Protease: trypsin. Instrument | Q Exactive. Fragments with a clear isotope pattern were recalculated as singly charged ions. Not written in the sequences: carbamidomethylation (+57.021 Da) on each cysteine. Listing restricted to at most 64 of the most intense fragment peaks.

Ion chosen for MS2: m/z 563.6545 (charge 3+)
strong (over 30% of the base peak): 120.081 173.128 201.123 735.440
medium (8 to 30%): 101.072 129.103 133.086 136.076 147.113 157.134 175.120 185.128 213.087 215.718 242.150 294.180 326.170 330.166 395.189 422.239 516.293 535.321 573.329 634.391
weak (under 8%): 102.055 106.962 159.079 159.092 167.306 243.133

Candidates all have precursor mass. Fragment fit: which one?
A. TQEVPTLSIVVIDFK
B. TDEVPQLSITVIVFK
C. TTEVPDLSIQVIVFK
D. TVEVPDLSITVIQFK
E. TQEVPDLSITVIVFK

Candidate D: TVEVPDLSITVIQFK.

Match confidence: high
Assignments: 173.128 (a2); 735.440 (y6); 201.123 (b2); 120.081 (Imm-F); 294.180 (y2); 535.321 (y4); 422.239 (y3); 330.166 (b3); 129.103 (y1-18); 573.329 (y10-18^2); 213.087 (internal PD); 242.150 (internal IQ); 147.113 (y1); 634.391 (y5); 326.170 (internal EVP); 101.072 (Imm-Q); 102.055 (Imm-E)